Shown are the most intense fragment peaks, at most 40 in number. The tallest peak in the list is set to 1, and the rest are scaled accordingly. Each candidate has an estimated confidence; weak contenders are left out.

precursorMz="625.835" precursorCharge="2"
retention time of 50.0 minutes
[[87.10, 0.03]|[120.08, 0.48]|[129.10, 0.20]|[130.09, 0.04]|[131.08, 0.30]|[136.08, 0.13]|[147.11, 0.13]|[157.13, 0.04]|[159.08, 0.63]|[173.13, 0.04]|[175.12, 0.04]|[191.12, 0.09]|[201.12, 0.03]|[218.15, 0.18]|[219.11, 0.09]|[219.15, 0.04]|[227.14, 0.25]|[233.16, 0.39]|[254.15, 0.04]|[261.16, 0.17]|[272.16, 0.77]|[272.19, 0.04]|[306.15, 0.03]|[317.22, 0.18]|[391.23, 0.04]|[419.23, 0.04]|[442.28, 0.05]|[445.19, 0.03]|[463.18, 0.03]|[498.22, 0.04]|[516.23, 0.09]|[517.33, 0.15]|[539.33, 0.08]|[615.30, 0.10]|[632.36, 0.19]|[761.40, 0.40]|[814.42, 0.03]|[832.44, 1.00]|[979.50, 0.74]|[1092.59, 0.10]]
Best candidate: SALFAEDSLVAK
Probability correct: 99%
Modified residues: none
Chemical formula: C56H91N13O19
Monoisotopic mass: 1249.6554 Da
Intensity explained: 87%
Bond coverage: 9 of 11
Precursor neutral mass: 1249.655 Da
Specificity: one end was not made by the enzyme
Order not fixed by the main ion series: S1-A2, S8-L9
Ion assignments: 832.44 -> y8 | 272.16 -> b3 | 979.50 -> y9 | 159.08 -> b2 | 120.08 -> imm(F) | 761.40 -> y7 | 233.16 -> internal LF-CO | 131.08 -> a2 | 129.10 -> y1-H2O | 632.36 -> y6 | 218.15 -> y2 | 317.22 -> y3 | 261.16 -> internal LF | 517.33 -> y5 | 147.11 -> y1 | 1092.59 -> y10 | 191.12 -> internal FA-CO | 219.11 -> internal FA | 419.23 -> b4 | 254.15 -> b3-H2O | 130.09 -> y1-NH3 | 391.23 -> a4 | 445.19 -> internal EDSL | 463.18 -> internal FAED | 814.42 -> y8-H2O | 201.12 -> y2-NH3

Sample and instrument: In terms of species, the sample is from Saccharomyces cerevisiae. IgG affinity purification of protein A-tagged NAT subunits with ribosomes; overnight trypsin digestion; nanoLC C18 50 cm column, 98 min gradient; Q Exactive Plus, positive mode, Top20 data-dependent HCD. Conditions of this sample: strain: BY4741; material: cells; genotype: ARD1-protein A tagged; treatment: bait Ard1p (NatA); extract: IgG affinity purification of translating ribosomes (sel-TRAP). The protein sample was treated with trypsin for digestion. Fragmentation was done with HCD.